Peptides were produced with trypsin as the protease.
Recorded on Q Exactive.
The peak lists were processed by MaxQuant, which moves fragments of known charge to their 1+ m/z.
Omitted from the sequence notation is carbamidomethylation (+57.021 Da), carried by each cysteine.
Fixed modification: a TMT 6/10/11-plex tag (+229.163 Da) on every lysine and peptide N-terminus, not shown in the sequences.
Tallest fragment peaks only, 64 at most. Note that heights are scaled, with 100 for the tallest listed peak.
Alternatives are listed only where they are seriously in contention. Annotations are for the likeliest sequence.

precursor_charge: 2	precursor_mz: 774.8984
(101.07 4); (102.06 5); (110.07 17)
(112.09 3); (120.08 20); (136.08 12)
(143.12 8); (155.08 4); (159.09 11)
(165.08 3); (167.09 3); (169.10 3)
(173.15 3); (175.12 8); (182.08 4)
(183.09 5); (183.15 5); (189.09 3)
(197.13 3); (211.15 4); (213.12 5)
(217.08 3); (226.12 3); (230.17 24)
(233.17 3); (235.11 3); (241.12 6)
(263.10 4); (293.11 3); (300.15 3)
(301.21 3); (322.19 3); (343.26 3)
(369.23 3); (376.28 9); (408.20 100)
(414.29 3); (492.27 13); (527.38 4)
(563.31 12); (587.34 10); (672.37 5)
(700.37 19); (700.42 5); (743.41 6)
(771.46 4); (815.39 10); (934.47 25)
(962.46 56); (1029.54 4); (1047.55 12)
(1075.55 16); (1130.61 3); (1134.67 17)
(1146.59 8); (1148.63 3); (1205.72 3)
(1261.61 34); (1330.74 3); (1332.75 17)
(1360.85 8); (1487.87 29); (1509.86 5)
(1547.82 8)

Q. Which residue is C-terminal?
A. That is alanine (A).

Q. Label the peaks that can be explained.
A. 587.34 y(6)+, 492.27 b(2)+ +FD, 563.31 b(3)+ +A, 700.37 b(4)+ +H, 815.39 b(5)+ +D, 962.46 b(6)+ +F, 1075.55 b(7)+ +I, 1146.59 b(8)+ +A, 1261.61 b(9)+ +D, 672.37 a(4)+, 934.47 a(6)+, 1047.55 a(7)+, 110.07 Imm-H, 120.08 Imm-F, 230.17 tag ion

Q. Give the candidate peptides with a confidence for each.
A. FDAHDFIADVVA
Match probability: 99%

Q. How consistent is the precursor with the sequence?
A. Calculated m/z: 774.8984; error: 0.0 ppm.

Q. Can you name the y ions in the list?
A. y6.